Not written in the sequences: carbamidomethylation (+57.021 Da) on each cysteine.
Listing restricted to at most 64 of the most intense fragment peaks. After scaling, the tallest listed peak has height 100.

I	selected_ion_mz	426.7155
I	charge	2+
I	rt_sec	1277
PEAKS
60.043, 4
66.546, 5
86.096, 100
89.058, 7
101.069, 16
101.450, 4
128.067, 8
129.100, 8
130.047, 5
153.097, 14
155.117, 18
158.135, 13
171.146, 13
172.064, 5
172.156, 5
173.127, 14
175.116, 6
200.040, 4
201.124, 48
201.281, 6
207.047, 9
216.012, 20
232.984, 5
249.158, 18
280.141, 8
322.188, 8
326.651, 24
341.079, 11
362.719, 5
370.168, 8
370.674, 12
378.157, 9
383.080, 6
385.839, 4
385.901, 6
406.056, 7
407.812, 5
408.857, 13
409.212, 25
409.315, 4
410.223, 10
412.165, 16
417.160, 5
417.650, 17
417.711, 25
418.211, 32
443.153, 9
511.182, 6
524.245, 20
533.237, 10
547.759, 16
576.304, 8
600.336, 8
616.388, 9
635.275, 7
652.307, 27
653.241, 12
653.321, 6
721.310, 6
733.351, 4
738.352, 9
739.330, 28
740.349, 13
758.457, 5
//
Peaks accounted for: y1 = 175.116, y2 = 322.188, y3 = 409.212, y4 = 524.245, y5 = 652.307, y5 2+ = 326.651, y6 = 739.330, y6 2+ = 370.168, b2 = 201.124, y5-NH3 = 635.275, y6-H2O = 721.310, a2 = 173.127, prec-H2O 2+ = 417.711, Imm-S = 60.043, Imm-L/I = 86.096, Imm-Q = 101.069
Proposed peptides:
1. LSQDSFR (99%)
Modified residues: none
Chemical formula: C36H57N11O13
Calculated mass: 851.4137 Da
Measured neutral mass: 851.416 Da
Residues whose order the peaks leave open: none

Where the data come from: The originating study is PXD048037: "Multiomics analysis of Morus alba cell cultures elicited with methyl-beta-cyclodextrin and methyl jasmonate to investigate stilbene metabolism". The sample was obtained from Morus alba. Sample details: material: suspension culture cells; extract: total protein, phenol extraction, tryptic digest; time: 72 h. The protein sample was treated with trypsin for digestion. Mass spectrometer 6550 iFunnel Q-TOF LC/MS, fragmentation CID.